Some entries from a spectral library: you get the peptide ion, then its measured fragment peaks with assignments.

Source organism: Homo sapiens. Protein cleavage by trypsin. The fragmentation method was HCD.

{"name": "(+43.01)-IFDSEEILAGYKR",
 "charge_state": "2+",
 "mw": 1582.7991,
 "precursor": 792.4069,
 "mz": [120.081, 129.102, 136.076, 147.113, 157.097, 173.129, 175.119, 191.082, 201.123, 203.085, 203.139, 215.139, 217.082, 233.165, 235.108, 259.093, 259.144, 261.160, 263.103, 287.139, 303.214, 304.166, 314.099, 332.124, 346.125, 350.134, 376.188, 402.166, 419.193, 461.154, 461.169, 466.275, 479.179, 488.216, 506.226, 523.299, 583.317, 590.212, 594.336, 600.239, 608.221, 617.258, 640.830, 644.438, 707.420, 721.308, 748.401, 775.397, 800.360, 820.505, 931.545, 938.412, 949.547, 957.422, 1060.585, 1078.592, 1104.490, 1121.510, 1165.622, 1249.567, 1262.656, 1280.649, 1410.722, 1427.719],
 "intensity": [35, 100, 15, 8, 47, 37, 49, 14, 14, 6, 12, 9, 12, 18, 11, 8, 8, 7, 18, 7, 7, 16, 6, 16, 10, 16, 14, 7, 15, 11, 6, 9, 7, 8, 7, 44, 9, 7, 63, 6, 16, 11, 6, 6, 68, 7, 11, 6, 6, 57, 7, 7, 61, 6, 6, 26, 7, 7, 47, 11, 6, 55, 6, 38],
 "annotation": ["imm(F)", "a1", "imm(Y)", "", "b1", "", "y1", "", "", "", "", "", "SE internal", "", "FD-CO internal", "EE internal", "", "", "FD internal", "", "y2", "b2", "", "FDS-H2O internal", "SEE internal", "FDS internal", "", "", "b3", "DSEE internal", "", "y3", "FDSE internal", "b4-H2O", "b4", "y4", "y10 2+", "", "y5", "", "", "b5-H2O", "y11 2+", "", "y6", "", "", "", "", "y7", "y8-H2O", "", "y8", "", "y9-H2O", "y9", "", "", "y10", "", "", "y11", "", "y12"]}
Match probability: 99%

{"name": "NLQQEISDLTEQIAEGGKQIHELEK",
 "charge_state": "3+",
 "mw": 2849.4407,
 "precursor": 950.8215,
 "mz": [101.071, 120.081, 129.066, 129.102, 146.092, 147.112, 155.118, 183.112, 200.139, 228.134, 239.113, 240.097, 242.149, 245.160, 257.124, 258.108, 259.092, 322.139, 338.182, 339.166, 356.192, 369.140, 371.191, 373.219, 380.192, 386.166, 389.238, 430.145, 454.229, 482.223, 484.250, 509.234, 518.281, 543.229, 596.265, 613.293, 614.264, 639.256, 655.340, 685.301, 726.380, 854.946, 863.432, 869.106, 869.440, 905.470, 962.011, 1019.531, 1054.033, 1063.040, 1111.071, 1119.582, 1138.620, 1147.546, 1175.096, 1184.103, 1230.620, 1239.129, 1239.622, 1248.134, 1267.663, 1303.650, 1312.162, 1338.699],
 "intensity": [53, 9, 6, 10, 6, 8, 8, 13, 100, 41, 7, 20, 10, 8, 22, 8, 8, 6, 6, 13, 48, 21, 5, 6, 6, 9, 9, 12, 6, 8, 10, 5, 8, 8, 9, 19, 6, 7, 11, 8, 6, 6, 7, 15, 33, 11, 13, 13, 5, 65, 6, 30, 11, 5, 8, 30, 5, 7, 27, 21, 6, 17, 9, 12],
 "annotation": ["imm(Q)", "", "", "y1-H2O", "", "y1", "", "", "a2", "b2", "", "QE-H2O internal", "LQ internal", "", "QQ internal", "QE internal", "", "", "b3-H2O", "b3-NH3", "b3", "", "QEI internal", "", "IHE internal", "QQE internal", "y3", "", "", "", "b4", "HELE internal", "y4", "", "b5-NH3", "b5", "", "", "y5", "", "b6", "y15 2+", "", "", "", "y16 2+", "y17 2+", "y18 2+", "y19-H2O 2+", "y19 2+", "y20-NH3 2+", "y20 2+", "y10", "", "y21-H2O 2+", "y21 2+", "", "y22-H2O 2+", "y22-NH3 2+", "y22 2+", "y11", "y23-NH3 2+", "y23 2+", "y12"]}
Match probability: 99%